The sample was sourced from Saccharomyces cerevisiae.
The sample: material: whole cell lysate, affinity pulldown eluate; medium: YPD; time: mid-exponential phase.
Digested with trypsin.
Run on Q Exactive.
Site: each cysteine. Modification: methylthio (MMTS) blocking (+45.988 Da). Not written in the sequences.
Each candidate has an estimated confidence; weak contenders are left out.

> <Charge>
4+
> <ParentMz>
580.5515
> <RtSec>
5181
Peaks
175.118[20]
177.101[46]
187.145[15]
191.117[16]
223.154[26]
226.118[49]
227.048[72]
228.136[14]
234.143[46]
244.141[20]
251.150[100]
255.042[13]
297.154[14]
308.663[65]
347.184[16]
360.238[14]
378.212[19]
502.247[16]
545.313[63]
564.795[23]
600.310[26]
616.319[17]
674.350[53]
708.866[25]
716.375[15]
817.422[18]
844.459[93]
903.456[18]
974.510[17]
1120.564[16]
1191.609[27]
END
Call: HLVHEVTSPQAFEGLENAGRK
Probability: 99%
Theoretical neutral mass: 2318.1767 Da; Precursor error: +0.1 ppm; Backbone bonds with an ion: 10 of 20; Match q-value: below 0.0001; From protein: 3-isopropylmalate dehydratase (LEU1, P07264); Location: 37-57; Precursor neutral mass: 2318.177 Da
Peak labels: y3 +GRK = 360.238; y5 +NA = 545.313; y6 +E = 674.350; y8 +GL = 844.459; y10 +FE = 1120.564; y11 +A = 1191.609; y13^2+ +PQ = 708.866; b2 +HL = 251.150; b4^2+ +VH = 244.141; b5 +E = 616.319; b5^2+ = 308.663; b8 +VTS = 903.456; b10^2+ +PQ = 564.795; b11^2+ +A = 600.310; a2 = 223.154; PQ internal = 226.118; PQA internal = 297.154